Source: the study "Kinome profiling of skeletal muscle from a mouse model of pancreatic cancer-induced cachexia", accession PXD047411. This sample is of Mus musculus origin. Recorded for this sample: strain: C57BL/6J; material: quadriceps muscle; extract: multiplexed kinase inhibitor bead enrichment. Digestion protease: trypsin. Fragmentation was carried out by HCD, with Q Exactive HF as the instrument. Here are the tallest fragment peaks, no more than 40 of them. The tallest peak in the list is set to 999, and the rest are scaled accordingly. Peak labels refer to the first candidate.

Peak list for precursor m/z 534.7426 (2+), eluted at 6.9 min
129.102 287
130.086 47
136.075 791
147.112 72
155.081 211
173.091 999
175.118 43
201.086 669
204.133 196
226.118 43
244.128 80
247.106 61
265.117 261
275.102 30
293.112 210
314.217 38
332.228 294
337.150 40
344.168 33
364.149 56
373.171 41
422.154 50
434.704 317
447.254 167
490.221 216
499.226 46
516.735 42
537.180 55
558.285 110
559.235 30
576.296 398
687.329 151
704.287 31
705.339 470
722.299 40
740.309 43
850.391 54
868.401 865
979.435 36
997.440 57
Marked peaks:
147.112  y1+ +K
204.133  y2+ +G
332.228  y3+ +K
447.254  y4+ +D
576.296  y5+ +E
705.339  y6+ +E
868.401  y7+ +Y
434.704  y7++
997.440  y8+ +E
499.226  y8++
201.086  b2+ +AE
364.149  b3+ +Y
129.102  y1-H2O+
130.086  y1-NH3+
314.217  y3-H2O+
558.285  y5-H2O+
687.329  y6-H2O+
344.168  y6-H2O++
850.391  y7-H2O+
979.435  y8-H2O+
490.221  y8-H2O++
173.091  a2+
244.128  int DK
265.117  int EY-CO
275.102  int EY-H2O
293.112  int EY
373.171  int EDK
422.154  int EYE
537.180  int YEED
136.075  imm. Y
Ranking:
* AEYEEDKGK 99%
Calculated mass: 1067.4771 Da | Precursor error: -6.1 ppm | Share of listed intensity explained: 92% | Bond coverage: 8 of 8 | Source protein: Nebulin (Neb, A0A571BF58) | Precursor neutral mass: 1067.471 Da